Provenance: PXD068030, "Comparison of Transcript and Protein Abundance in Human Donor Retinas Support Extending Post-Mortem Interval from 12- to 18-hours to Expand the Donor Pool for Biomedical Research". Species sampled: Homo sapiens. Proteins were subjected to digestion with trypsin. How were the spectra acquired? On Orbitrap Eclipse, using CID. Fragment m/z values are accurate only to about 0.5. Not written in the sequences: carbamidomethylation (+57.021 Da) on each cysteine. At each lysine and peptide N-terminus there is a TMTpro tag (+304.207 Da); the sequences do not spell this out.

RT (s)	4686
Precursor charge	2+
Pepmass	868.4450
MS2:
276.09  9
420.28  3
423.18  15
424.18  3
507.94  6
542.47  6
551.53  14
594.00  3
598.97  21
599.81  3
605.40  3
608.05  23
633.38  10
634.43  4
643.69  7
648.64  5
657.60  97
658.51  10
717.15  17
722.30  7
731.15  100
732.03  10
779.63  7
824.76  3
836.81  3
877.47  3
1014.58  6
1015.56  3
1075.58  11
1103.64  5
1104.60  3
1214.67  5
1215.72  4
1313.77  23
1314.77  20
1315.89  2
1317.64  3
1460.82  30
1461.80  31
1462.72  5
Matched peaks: [(276.09, "y2 +PC"), (423.18, "y3 +F"), (722.30, "y6 +SLV"), (1103.64, "y9 +PFH"), (420.28, "b1 +D"), (633.38, "b3 +NV"), (877.47, "b5 +PF"), (1014.58, "b6 +H"), (507.94, "b6^2"), (551.53, "b7^2 +S"), (1214.67, "b8 +L"), (608.05, "b8^2"), (1313.77, "b9 +V"), (657.60, "b9^2"), (1460.82, "b10 +F"), (731.15, "b10^2"), (779.63, "b11^2 +P"), (598.97, "b8-H2O^2"), (605.40, "a3"), (424.18, "y3 iso1"), (634.43, "b3 iso1"), (1015.56, "b6 iso1"), (1104.60, "y9 iso1"), (1215.72, "b8 iso1"), (1314.77, "b9 iso1"), (1461.80, "b10 iso1")]
Best hit: DNVPFHSLVFPC, 99%
Chemical formula: C74[13C]7H119N17[15N]2O21S; Calculated mass: 1734.8724 Da; Matched intensity: 84%; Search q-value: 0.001; Source protein: Methionine--tRNA ligase, cytoplasmic (MARS1, P56192); Residues: 555-566; Observed mass: 1734.875 Da